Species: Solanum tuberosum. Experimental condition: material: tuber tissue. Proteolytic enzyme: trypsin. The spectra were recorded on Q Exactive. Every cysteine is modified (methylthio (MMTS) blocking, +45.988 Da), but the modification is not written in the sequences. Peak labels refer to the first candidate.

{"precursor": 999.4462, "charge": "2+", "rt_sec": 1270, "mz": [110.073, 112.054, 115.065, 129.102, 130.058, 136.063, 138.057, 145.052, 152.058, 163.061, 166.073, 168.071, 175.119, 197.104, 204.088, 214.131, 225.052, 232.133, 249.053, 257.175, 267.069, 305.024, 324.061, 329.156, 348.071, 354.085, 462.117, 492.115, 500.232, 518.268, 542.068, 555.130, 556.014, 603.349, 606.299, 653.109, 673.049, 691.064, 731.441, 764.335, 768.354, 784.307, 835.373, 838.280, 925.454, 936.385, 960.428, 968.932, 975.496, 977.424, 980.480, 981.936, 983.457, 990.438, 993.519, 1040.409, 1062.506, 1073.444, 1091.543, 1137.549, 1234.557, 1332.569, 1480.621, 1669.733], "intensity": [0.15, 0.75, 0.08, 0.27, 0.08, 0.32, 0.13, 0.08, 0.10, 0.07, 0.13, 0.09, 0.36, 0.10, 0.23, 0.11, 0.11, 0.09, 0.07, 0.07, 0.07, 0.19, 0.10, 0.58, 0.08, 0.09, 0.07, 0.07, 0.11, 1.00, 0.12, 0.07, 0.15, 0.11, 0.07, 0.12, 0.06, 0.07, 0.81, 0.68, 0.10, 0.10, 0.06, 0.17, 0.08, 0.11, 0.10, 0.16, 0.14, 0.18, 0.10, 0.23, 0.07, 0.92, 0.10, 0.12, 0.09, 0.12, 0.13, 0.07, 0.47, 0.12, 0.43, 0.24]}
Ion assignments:
  110.073 immonium H
  175.119 y1
  197.104 b2-NH3
  214.131 b2
  329.156 b3
  518.268 y4
  764.335 y6
  835.373 y15++
  925.454 b9
  936.385 y8
  990.438 parent-H2O++
  1062.506 b10
  1073.444 y9
  1234.557 b12
  1332.569 y12
  1480.621 b14
  1669.733 y15
Leading candidate: GRDHTVSATHGDMDQNTR - 90%
Molecular formula: C77H124N30O31S; Error: +0.4 ppm; Intensity explained: 45%; Bonds covered: 8 of 17; Observed mass: 1996.878 Da; Order not shown by the fragments: G1-R2, H4-V6, S7-T9, G11-D12, M13-D14, Q15-T17